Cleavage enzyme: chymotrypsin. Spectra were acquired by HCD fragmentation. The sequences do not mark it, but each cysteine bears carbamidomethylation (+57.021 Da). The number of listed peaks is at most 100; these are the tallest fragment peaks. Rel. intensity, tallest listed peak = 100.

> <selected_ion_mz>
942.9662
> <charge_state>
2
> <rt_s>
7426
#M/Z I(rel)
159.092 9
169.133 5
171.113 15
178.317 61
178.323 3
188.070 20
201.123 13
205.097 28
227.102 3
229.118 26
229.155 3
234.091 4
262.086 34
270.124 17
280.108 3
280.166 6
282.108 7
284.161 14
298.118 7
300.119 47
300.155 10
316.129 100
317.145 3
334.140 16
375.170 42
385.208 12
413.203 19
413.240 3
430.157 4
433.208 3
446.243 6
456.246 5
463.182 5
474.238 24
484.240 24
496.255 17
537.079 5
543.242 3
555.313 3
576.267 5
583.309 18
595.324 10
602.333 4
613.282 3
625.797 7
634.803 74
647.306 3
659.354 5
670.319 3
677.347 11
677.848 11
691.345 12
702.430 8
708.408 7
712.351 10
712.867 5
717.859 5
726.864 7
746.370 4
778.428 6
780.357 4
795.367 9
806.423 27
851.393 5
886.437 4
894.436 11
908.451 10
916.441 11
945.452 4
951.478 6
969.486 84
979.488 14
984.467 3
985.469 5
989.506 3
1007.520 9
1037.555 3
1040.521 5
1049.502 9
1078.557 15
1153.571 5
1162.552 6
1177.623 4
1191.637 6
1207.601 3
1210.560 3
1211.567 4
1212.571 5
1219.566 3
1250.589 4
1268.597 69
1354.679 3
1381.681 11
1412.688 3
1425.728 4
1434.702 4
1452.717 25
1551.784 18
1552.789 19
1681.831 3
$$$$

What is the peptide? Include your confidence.
TCLVKGFYPSDIAVEW
Confidence: confident, 99%
Also possible: none found

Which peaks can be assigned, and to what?
159.092 immonium W; 171.113 int. AV; 201.123 int. DI-CO; 205.097 y1; 229.118 int. DI; 234.091 a2; 262.086 b2; 282.108 int. PSD-H2O; 300.119 int. PSD; 300.155 int. DIA; 316.129 y2-H2O; 334.140 y2; 375.170 b3; 413.203 int. PSDI; 413.240 int. IAVE; 433.208 y3; 446.243 a4; 463.182 int. YPSD; 474.238 b4; 484.240 int. PSDIA; 496.255 int. KGFY; 583.309 int. PSDIAV; 602.333 b5; 625.797 b11-H2O++; 634.803 b11++; 659.354 b6; 691.345 b12++; 717.859 b13-H2O++; 726.864 b13++; 778.428 a7; 806.423 b7; 916.441 y8; 951.478 b8-H2O; 969.486 b8; 1153.571 b10; 1250.589 b11-H2O; 1268.597 b11; 1381.681 b12; 1434.702 b13-H2O; 1452.717 b13; 1551.784 b14; 1552.789 b14 M+1